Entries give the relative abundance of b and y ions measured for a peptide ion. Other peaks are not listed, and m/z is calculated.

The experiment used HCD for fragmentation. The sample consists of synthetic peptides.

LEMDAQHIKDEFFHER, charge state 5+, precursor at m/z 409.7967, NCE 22
	(175.119 2) [y1+]
	(221.114 2) [y3++]
	(243.134 16) [b2+]
	(294.648 2) [y4++]
	(304.162 4) [y2+]
	(368.182 3) [y5++]
	(369.845 2) [y8+++]
	(407.540 4) [y9+++]
	(432.704 4) [y6++]
	(441.220 6) [y3+]
	(453.226 15) [y10+++]
	(489.201 2) [b4+]
	(495.913 7) [y11+++]
	(519.592 29) [y12+++]
	(554.265 5) [y8++]
	(557.934 100) [y13+++]
	(588.289 4) [y4+]
	(601.614 4) [y14+++]
	(610.807 3) [y9++]
	(679.336 6) [y10++]
	(735.357 2) [y5+]

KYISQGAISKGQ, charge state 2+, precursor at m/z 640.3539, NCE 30
	(147.076 23) [y1+]
	(204.098 33) [y2+]
	(292.166 38) [b2+]
	(332.193 60) [y3+]
	(405.250 88) [b3+]
	(419.225 100) [y4+]
	(567.319 55) [b11++]
	(660.367 73) [y7+]
	(748.399 38) [b7+]
	(861.483 100) [b8+]
	(875.458 100) [y9+]
	(948.515 80) [b9+]
	(988.542 75) [y10+]
	(1076.610 30) [b10+]
	(1151.605 60) [y11+]

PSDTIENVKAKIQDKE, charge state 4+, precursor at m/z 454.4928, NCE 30
	(148.060 88) [y1+]
	(185.092 23) [b2+]
	(276.155 27) [y2+]
	(300.119 25) [b3+]
	(316.666 6) [y5++]
	(353.545 4) [y9+++]
	(380.714 6) [y6++]
	(391.182 19) [y3+]
	(391.559 10) [y10+++]
	(401.167 50) [b4+]
	(416.232 23) [y7++]
	(434.574 10) [y11+++]
	(472.268 17) [y12+++]
	(480.280 50) [y8++]
	(505.951 19) [y13+++]
	(514.251 17) [b5+]
	(519.241 17) [y4+]
	(529.814 23) [y9++]
	(544.293 23) [y14+++]
	(556.637 17) [b15+++]
	(573.304 35) [y15+++]
	(586.835 54) [y10++]
	(632.325 31) [y5+]
	(651.357 100) [y11++]
	(707.899 58) [y12++]
	(757.336 8) [b7+]
	(758.422 58) [y13++]
	(760.420 10) [y6+]
	(815.936 15) [y14++]
	(831.457 25) [y7+]
	(959.552 12) [y8+]

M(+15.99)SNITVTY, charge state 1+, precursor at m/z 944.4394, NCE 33
	(235.075 100) [b2+]
	(283.129 12) [y2+]
	(349.118 91) [b3+]
	(462.202 53) [b4+]
	(563.249 19) [b5+]
	(662.318 5) [b6+]

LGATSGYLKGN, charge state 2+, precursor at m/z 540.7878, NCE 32
	(133.061 45) [y1+]
	(171.113 100) [b2+]
	(190.082 9) [y2+]
	(242.150 36) [b3+]
	(318.177 70) [y3+]
	(343.198 11) [b4+]
	(420.217 12) [y8++]
	(431.261 30) [y4+]
	(594.325 21) [y5+]
	(651.346 63) [y6+]
	(738.378 88) [y7+]
	(839.426 58) [y8+]
	(910.463 17) [y9+]
	(948.515 12) [b10+]
	(967.484 56) [y10+]

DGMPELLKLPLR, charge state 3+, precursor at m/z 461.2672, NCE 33
	(173.056 9) [b2+]
	(175.119 12) [y1+]
	(193.132 4) [y3++]
	(249.674 1) [y4++]
	(288.203 2) [y2+]
	(304.096 2) [b3+]
	(313.721 3) [y5++]
	(370.263 2) [y6++]
	(385.256 37) [y3+]
	(426.805 12) [y7++]
	(491.326 11) [y8++]
	(498.340 30) [y4+]
	(539.853 100) [y9++]
	(605.373 6) [y10++]
	(626.435 42) [y5+]
	(633.884 1) [y11++]
	(739.519 29) [y6+]
	(852.603 26) [y7+]
	(981.646 11) [y8+]
	(1078.698 2) [y9+]

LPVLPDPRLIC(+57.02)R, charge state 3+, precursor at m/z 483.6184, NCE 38
	(175.119 5) [y1+]
	(211.144 6) [b2+]
	(310.213 13) [b3+]
	(407.739 100) [y6++]
	(423.297 2) [b4+]
	(448.234 2) [y3+]
	(513.779 1) [y8++]
	(561.318 5) [y4+]
	(570.321 2) [y9++]
	(619.856 3) [y10++]
	(668.382 2) [y11++]

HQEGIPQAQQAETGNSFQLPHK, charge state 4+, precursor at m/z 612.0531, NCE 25
	(147.113 3) [y1+]
	(266.125 4) [b2+]
	(284.172 2) [y2+]
	(331.666 4) [b6++]
	(381.224 16) [y3+]
	(395.167 2) [b3+]
	(395.696 14) [b7++]
	(428.737 2) [y7++]
	(431.214 13) [b8++]
	(452.189 7) [b4+]
	(485.759 1) [y8++]
	(486.244 2) [y13+++]
	(494.309 5) [y4+]
	(495.244 3) [b9++]
	(514.270 4) [y9++]
	(528.930 3) [y14+++]
	(552.609 2) [y15+++]
	(559.273 7) [b10++]
	(564.793 8) [y10++]
	(565.273 100) [b5+]
	(594.791 4) [b11++]
	(595.296 4) [y16+++]
	(622.367 4) [y5+]
	(627.646 26) [y17+++]
	(629.315 11) [y11++]
	(662.326 3) [b6+]
	(664.833 28) [y12++]
	(665.341 18) [y18+++]
	(728.863 21) [y13++]
	(769.436 4) [y6+]
	(790.384 15) [b7+]
	(792.892 13) [y14++]
	(828.410 16) [y15++]
	(856.468 4) [y7+]
	(861.421 10) [b8+]
	(892.440 2) [y16++]
	(940.966 4) [y17++]
	(970.510 2) [y8+]
	(989.480 4) [b9+]
	(1027.532 5) [y9+]
	(1128.580 4) [y10+]
	(1257.622 2) [y11+]
	(1328.659 1) [y12+]

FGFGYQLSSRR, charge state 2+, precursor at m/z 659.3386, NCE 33
	(175.119 100) [y1+]
	(205.097 50) [b2+]
	(557.294 50) [y9++]
	(585.804 50) [y10++]

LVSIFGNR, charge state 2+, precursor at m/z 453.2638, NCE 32
	(175.119 10) [y1+]
	(213.160 17) [b2+]
	(289.162 1) [y2+]
	(300.192 10) [b3+]
	(346.183 15) [y3+]
	(347.188 2) [y6++]
	(493.252 56) [y4+]
	(606.336 39) [y5+]
	(693.368 100) [y6+]
	(792.436 10) [y7+]

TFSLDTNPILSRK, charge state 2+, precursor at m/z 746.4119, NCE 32
	(147.113 6) [y1+]
	(249.123 59) [b2+]
	(303.214 5) [y2+]
	(336.155 30) [b3+]
	(357.237 4) [y6++]
	(390.246 20) [y3+]
	(449.239 2) [b4+]
	(464.782 8) [y8++]
	(503.330 22) [y4+]
	(522.296 5) [y9++]
	(564.266 7) [b5+]
	(578.838 7) [y10++]
	(616.414 4) [y5+]
	(622.354 30) [y11++]
	(665.314 2) [b6+]
	(695.888 11) [y12++]
	(713.467 100) [y6+]
	(779.357 2) [b7+]
	(827.510 35) [y7+]
	(876.410 1) [b8+]
	(928.557 51) [y8+]
	(1043.584 72) [y9+]
	(1156.668 25) [y10+]
	(1243.700 75) [y11+]
	(1390.769 2) [y12+]

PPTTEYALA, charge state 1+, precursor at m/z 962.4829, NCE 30
	(296.160 33) [b3+]
	(397.208 33) [b4+]
	(526.251 87) [b5+]
	(689.314 60) [b6+]
	(760.351 100) [b7+]
	(865.430 9) [y8+]
	(873.435 63) [b8+]